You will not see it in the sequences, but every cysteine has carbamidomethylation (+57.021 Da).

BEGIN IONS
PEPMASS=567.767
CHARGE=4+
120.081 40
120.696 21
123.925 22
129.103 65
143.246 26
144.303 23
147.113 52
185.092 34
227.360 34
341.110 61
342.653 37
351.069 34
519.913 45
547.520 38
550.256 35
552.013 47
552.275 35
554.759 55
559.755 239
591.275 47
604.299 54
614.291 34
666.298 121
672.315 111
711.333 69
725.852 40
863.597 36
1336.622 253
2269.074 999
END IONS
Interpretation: SPDKPADLHM(ox)VEIM(ox)EMQHK - 85%; SPDKPADLHM(ox)VEIMEM(ox)QHK - 5%
Same sequence; the site is what is uncertain.
Elemental formula: C95H154N26O32S3; Share of listed intensity explained: 28%; Bond coverage: 8 of 18; Measured neutral mass: 2267.039 Da; Residues whose order the peaks leave open: S1-P2, D3-K4, P5-D7, L8-M10, I13-M14, E15-H18
Interpreted peaks (best match): 129.103 (y1-H2O), 147.113 (y1), 185.092 (b2), 519.913 (y12³⁺), 554.759 (b10²⁺), 604.299 (b11²⁺), 614.291 (y15³⁺), 672.315 (y5), 711.333 (b7), 1336.622 (b12)

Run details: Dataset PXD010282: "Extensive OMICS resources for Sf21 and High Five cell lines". Organisms in this study: Spodoptera frugiperda and Trichoplusia ni. Experimental condition: strain: High Five; material: cells; extract: tryptic peptides, high pH reversed-phase prefractionated; method: MaxQuant Andromeda peak list, HCD FTMS. The peptides result from digestion with trypsin. These are deconvoluted peaks, so an ion of higher charge, the precursor included, can appear at its 1+ m/z.